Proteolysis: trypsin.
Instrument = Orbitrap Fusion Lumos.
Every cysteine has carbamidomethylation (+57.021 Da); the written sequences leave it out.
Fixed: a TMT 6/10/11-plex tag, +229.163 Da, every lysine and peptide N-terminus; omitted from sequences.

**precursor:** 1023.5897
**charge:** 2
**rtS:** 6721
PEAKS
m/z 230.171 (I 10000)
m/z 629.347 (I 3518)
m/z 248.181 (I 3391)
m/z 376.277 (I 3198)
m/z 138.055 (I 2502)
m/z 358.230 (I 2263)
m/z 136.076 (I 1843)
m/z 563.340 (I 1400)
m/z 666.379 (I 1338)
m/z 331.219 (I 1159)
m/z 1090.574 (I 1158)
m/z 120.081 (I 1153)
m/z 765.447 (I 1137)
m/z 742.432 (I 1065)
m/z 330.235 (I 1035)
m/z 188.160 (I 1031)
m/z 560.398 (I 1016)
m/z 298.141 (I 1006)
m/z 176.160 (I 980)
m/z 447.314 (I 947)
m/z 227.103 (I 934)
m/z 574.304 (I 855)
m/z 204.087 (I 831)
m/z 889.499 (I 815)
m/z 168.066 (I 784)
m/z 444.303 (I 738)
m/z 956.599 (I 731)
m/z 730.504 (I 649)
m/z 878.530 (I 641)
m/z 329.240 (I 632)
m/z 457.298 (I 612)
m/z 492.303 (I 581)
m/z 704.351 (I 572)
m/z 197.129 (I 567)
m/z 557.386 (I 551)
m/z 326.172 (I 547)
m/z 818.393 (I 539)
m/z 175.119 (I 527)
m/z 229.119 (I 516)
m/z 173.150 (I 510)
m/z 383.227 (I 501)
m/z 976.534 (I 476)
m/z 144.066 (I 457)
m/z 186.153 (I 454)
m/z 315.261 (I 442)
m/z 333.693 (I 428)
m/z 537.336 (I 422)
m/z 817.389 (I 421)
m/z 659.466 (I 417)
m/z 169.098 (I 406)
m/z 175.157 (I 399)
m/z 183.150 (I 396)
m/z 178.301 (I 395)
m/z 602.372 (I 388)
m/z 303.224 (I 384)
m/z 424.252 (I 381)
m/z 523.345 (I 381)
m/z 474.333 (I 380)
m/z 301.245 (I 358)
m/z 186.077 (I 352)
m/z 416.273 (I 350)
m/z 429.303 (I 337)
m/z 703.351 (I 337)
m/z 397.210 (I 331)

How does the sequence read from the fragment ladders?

At charge 2+, a precursor m/z of 1023.5897 gives a neutral mass of 2045.165 Da.

y series read C-terminus first; origin at water plus a proton (19.018):
y1 376.277: +357.259 = K(+229.16)
y2 447.314: +71.037 = A
y3 560.398: +113.084 = L/I
y4 659.466: +99.068 = V
y5 730.504: +71.038 = A
y7 956.599: +226.095 = tentatively E + P, order unknown
What remains between the final y ion and the whole peptide (MH+)? 1089.57 = a gap, left open

b ions in order from the N-terminus, measured from a proton (1.007):
b1 358.230: +357.223 = Q with the terminal +229.16
b2 457.298: +99.068 = V
b4 629.347: +172.049 = tentatively D + G, order unknown
b5 742.432: +113.085 = L/I
b6 889.499: +147.067 = F
b7 976.534: +87.035 = S
b8 1090.574: +114.040 = N

These steps get as far as QV[172.049 Da]LFSN[226.095 Da]AVLAK, leaving the gaps open. Read L as L or I.

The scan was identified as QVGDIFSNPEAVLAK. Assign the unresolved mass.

GD weighs 172.048, for the gap of 172.049.
PE weighs 226.095, for the gap of 226.095.
Total: 2045.156 Da calculated, 2045.165 Da from the precursor.

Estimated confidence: 0.99
Marked peaks: imm F 120.081, tag ion 230.171, PEA internal 298.141, a1 330.235, b1 358.230, y1 376.277, PEAV internal 397.210, a2 429.303, y2 447.314, b2 457.298, y3 560.398, b4 629.347, y4 659.466, y5 730.504, b5 742.432, b6 889.499, y7 956.599, b7 976.534, b8 1090.574